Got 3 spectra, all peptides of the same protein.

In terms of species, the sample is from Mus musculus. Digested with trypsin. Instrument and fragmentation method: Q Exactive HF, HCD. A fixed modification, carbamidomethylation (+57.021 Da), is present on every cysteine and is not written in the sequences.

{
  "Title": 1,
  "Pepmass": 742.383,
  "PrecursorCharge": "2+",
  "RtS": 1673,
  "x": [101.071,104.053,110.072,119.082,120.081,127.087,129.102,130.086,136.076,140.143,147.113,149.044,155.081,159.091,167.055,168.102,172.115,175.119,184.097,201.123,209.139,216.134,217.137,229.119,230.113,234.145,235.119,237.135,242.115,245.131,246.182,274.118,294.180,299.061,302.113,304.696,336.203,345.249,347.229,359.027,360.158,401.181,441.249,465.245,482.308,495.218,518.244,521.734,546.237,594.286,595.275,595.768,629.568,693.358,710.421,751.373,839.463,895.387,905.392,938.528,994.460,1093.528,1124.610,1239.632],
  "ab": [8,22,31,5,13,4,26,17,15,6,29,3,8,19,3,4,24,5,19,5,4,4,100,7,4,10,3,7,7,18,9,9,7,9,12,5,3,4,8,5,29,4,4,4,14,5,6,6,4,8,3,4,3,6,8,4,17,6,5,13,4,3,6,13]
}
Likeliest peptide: MIDWVEK(succ)HVVK (0.90)
Identified fragments:
| m/z | ion |
|---|---|
| 104.05 | M immonium |
| 110.07 | H immonium |
| 129.10 | y1-H2O |
| 130.09 | y1-NH3 |
| 147.11 | y1 |
| 159.09 | W immonium |
| 201.12 | int(ID-CO) |
| 209.14 | int(HV-CO) |
| 217.14 | a2 |
| 229.12 | int(ID) |
| 237.14 | int(HV) |
| 245.13 | b2 |
| 246.18 | y2 |
| 274.12 | int(DW-CO) |
| 302.11 | int(DW) |
| 336.20 | int(HVV) |
| 345.25 | y3 |
| 360.16 | b3 |
| 401.18 | int(DWV) |
| 465.25 | int(K(succ)HV) |
| 482.31 | y4 |
| 495.22 | int(EK(succ)H) |
| 518.24 | a4 |
| 546.24 | b4 |
| 594.29 | int(VEK(succ)H) |
| 710.42 | y5 |
| 839.46 | y6 |
| 938.53 | y7 |
| 1124.61 | y8 |
| 1239.63 | y9 |

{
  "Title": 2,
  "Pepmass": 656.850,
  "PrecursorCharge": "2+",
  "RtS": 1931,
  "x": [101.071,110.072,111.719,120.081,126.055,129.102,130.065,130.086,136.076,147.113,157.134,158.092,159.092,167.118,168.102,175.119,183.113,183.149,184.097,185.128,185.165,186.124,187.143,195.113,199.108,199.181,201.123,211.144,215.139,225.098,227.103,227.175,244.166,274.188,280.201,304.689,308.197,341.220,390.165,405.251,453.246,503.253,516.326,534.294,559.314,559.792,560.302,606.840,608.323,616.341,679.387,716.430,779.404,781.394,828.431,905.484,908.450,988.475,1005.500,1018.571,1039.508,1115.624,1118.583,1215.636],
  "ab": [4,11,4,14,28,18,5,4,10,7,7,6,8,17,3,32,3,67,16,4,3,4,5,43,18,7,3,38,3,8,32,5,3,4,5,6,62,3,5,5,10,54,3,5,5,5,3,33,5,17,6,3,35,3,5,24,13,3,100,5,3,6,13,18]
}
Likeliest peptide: PPLPEYGGK(succ)VR (0.90)
Identified fragments:
| m/z | ion |
|---|---|
| 136.08 | Y immonium |
| 158.09 | y1-NH3 |
| 167.12 | a2 |
| 175.12 | y1 |
| 183.15 | int(PL-CO) |
| 195.11 | b2 |
| 199.11 | int(PE-CO) |
| 211.14 | int(PL) |
| 227.10 | int(PE) |
| 274.19 | y2 |
| 280.20 | a3 |
| 308.20 | b3 |
| 390.17 | int(PEY) |
| 405.25 | b4 |
| 503.25 | y8^2 |
| 534.29 | b5 |
| 559.79 | y9^2 |
| 608.32 | y10^2 |
| 616.34 | y5 |
| 779.40 | y6 |
| 908.45 | y7 |
| 988.48 | y8-NH3 |
| 1005.50 | y8 |
| 1039.51 | b9 |
| 1118.58 | y9 |
| 1215.64 | y10 |

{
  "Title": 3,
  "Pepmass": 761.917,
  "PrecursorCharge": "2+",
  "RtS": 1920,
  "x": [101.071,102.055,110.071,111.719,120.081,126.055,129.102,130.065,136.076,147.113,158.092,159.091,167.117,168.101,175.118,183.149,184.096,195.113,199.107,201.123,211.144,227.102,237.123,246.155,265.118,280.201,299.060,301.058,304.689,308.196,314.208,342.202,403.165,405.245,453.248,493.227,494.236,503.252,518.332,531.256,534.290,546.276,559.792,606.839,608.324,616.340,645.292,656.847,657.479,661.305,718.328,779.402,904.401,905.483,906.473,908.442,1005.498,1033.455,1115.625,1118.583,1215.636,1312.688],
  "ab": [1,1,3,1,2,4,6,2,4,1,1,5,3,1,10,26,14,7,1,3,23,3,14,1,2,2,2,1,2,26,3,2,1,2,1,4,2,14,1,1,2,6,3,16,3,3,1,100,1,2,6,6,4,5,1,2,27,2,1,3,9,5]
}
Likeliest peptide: PLPPLPEYGGK(succ)VR (0.90)
Identified fragments:
| m/z | ion |
|---|---|
| 102.06 | E immonium |
| 136.08 | Y immonium |
| 158.09 | y1-NH3 |
| 167.12 | int(PP-CO) |
| 175.12 | y1 |
| 183.15 | a2 |
| 195.11 | int(PP) |
| 199.11 | int(PE-CO) |
| 211.14 | b2 |
| 227.10 | int(PE) |
| 280.20 | a3 |
| 308.20 | b3 |
| 405.25 | b4 |
| 503.25 | y8^2 |
| 518.33 | b5 |
| 534.29 | int(PPLPE) |
| 559.79 | y9^2 |
| 608.32 | y10^2 |
| 616.34 | y5 |
| 656.85 | y11^2 |
| 779.40 | y6 |
| 908.44 | y7 |
| 1005.50 | y8 |
| 1118.58 | y9 |
| 1215.64 | y10 |
| 1312.69 | y11 |

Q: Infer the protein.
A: ATP synthase peripheral stalk subunit b, mitochondrial (Atp5pb, Q9CQQ7).

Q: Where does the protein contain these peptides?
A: PLPPLPEYGGKVR (43-55), PPLPEYGGKVR (45-55), MIDWVEKHVVK (215-225).

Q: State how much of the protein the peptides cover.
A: They account for 24 of the protein's 256 residues (9%).